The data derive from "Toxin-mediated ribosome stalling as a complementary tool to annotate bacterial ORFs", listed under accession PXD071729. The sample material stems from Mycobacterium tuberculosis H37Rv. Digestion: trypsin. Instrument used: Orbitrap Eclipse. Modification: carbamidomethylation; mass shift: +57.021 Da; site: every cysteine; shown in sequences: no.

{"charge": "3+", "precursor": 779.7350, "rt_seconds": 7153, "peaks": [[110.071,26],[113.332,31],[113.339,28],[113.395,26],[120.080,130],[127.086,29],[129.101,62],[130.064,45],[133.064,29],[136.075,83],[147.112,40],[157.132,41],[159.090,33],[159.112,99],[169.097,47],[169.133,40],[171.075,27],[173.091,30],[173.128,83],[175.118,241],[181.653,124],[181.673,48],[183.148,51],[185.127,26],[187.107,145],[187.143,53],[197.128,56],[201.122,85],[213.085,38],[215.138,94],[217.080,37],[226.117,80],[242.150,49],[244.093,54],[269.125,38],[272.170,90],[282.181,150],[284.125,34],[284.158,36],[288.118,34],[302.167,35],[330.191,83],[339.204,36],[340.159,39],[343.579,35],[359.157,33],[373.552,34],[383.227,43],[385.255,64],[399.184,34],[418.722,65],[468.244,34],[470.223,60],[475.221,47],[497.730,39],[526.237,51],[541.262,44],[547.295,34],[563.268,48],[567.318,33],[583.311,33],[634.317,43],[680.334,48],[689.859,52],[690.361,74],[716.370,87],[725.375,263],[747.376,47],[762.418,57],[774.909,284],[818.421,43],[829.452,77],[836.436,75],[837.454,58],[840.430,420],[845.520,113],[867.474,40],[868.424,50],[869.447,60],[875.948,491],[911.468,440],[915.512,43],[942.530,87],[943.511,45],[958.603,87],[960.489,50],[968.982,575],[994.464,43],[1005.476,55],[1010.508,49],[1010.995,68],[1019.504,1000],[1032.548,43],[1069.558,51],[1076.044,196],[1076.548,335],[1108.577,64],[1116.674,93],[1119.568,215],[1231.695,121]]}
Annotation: y1+ = 175.118, y5+ = 680.334, y6+ = 836.436, y6++ = 418.722, y12++ = 689.859, y13++ = 725.375, y14++ = 774.909, y15++ = 840.430, y16++ = 875.948, y17++ = 911.468, y18++ = 968.982, y19++ = 1019.504, y20++ = 1076.044, y21++ = 1119.568, b2+ = 187.107, y6-H2O+ = 818.421, y8-NH3+ = 1005.476, y13-H2O++ = 716.370, y19-H2O++ = 1010.508, y19-NH3++ = 1010.995, b2-H2O+ = 169.097, b3-H2O+ = 282.181, b4-H2O+ = 383.227, a2+ = 159.112, int. LA-CO = 157.132, int. AT = 173.091, int. SI-CO = 173.128, int. LA = 185.127, int. IT-CO = 187.143, int. IT-H2O = 197.128, int. SI = 201.122, int. IT = 215.138, int. TD = 217.080, int. VAA = 242.150, int. TDA = 288.118, int. TDAA = 359.157, int. RYIN = 547.295, immonium Y = 136.075, y12++ isotope = 690.361, y20++ isotope = 1076.548
Call: VSITDAAMVAAATLADRYINDR [99%]
Mods: none | Chemical formula: C99H165N29O34S | Calculated mass: 2336.1794 Da | Precursor error: +1.6 ppm | Matched intensity: 67% | Cleavages seen: 13 of 21 | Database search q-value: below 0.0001 | Protein: ATP-dependent Clp protease ATP-binding subunit ClpC1 (clpC1, P9WPC9) | Protein's organism: Mycobacterium tuberculosis | Observed mass: 2336.183 Da | Residues whose order the peaks leave open: A11-D16, Y18-D21